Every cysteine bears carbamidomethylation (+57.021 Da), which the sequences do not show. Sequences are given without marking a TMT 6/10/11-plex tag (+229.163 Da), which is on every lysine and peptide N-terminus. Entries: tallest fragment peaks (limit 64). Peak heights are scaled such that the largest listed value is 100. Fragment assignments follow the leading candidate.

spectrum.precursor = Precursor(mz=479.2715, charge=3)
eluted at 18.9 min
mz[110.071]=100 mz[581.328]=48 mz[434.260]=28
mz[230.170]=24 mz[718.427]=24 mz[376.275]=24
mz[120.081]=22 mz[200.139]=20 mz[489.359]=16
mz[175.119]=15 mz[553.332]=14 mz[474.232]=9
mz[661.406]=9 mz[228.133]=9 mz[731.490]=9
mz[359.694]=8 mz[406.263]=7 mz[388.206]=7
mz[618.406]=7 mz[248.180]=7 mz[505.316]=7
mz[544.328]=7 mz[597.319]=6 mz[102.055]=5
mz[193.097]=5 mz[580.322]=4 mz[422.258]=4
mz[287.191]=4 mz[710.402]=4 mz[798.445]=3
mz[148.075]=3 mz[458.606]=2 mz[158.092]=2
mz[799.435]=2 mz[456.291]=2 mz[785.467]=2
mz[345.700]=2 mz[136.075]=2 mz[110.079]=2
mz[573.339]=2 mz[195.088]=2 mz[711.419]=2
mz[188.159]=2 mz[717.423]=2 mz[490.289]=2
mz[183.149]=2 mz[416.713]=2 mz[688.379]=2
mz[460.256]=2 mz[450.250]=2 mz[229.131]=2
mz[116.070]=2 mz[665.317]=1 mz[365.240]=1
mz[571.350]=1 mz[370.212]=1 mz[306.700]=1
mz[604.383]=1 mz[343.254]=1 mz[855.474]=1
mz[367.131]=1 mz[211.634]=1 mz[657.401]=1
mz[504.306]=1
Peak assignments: 376.275 [y1]; 489.359 [y2]; 604.383 [y3]; 661.406 [y4]; 718.427 [y5]; 287.191 [b1]; 434.260 [b2]; 581.328 [b3]; 359.694 [b4^2]; 388.206 [b5^2]; 416.713 [b6^2]; 474.232 [b7^2]; 406.263 [a2]; 553.332 [a3]; 195.088 [internal-HG]; 110.071 [imm. H]; 120.081 [imm. F]; 230.170 [tag ion]
Likeliest peptide: GFFHGGDLK (fairly confident, 90%)
Mods: only the fixed ones
Formula: C62[13C]8H104N14[15N]2O16
Precursor mass error: -6.9 ppm
Intensity explained: 68%
Bonds covered: 8 of 8
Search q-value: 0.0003
Observed mass: 1434.793 Da

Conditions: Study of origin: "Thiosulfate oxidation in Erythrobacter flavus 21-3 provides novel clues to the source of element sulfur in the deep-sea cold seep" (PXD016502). Derived from Qipengyuania flava. Sample conditions: strain: 21-3; genome: CP032228; material: cells; genotype: wild type; medium: 2216E marine broth in artificial seawater. The digesting enzyme was trypsin. Instrument: Q Exactive Plus (fragmentation by HCD).